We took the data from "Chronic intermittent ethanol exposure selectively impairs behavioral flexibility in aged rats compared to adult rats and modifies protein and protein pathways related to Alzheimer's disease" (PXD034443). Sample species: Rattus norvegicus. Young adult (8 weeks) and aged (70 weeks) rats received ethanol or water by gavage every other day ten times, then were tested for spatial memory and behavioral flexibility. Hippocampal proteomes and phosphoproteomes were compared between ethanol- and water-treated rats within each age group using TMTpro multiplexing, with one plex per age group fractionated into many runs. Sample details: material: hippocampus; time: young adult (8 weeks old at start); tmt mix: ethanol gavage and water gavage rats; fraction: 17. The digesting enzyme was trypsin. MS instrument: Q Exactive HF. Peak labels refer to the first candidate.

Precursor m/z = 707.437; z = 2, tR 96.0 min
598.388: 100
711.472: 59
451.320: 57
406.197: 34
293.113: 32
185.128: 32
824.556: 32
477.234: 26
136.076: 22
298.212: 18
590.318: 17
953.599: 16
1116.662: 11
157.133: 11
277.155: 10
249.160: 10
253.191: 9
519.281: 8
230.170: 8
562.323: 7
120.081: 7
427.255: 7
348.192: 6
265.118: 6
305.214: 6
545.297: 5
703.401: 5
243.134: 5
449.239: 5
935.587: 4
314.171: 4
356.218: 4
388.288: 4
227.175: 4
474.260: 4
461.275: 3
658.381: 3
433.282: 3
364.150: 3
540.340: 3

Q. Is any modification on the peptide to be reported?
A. Yes, the peptide is modified: a TMTpro tag on K9.

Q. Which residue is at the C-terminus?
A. Lysine, i.e. K.

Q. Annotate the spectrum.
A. immonium F = 120.081, immonium Y = 136.076, a2+ = 157.133, b2+ = 185.128, internal LL = 227.175, internal EL = 243.134, internal IY-CO = 249.160, internal YE-CO = 265.118, internal IY = 277.155, internal YE = 293.113, b3+ = 298.212, tag ion = 305.214, internal AIY = 348.192, internal ELL = 356.218, internal IYE = 406.197, a4+ = 433.282, y1+ = 451.320, b4+ = 461.275, internal AIYE = 477.234, internal IYEL = 519.281, a5+ = 562.323, b5+ = 590.318, y2+ = 598.388, b6+ = 703.401, y3+ = 711.472, y4+ = 824.556, y5-H2O+ = 935.587, y5+ = 953.599, y6+ = 1116.662

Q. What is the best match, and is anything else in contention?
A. IAIYELLFK(tmtpro) (confidence 99%)

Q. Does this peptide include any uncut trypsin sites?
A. None were missed.

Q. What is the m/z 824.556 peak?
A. m/z 824.556 is assigned as y4+, that is, the last 4 residues (LLFK), charge 1+.

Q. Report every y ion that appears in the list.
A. y1, y2, y3, y4, y5 and y6.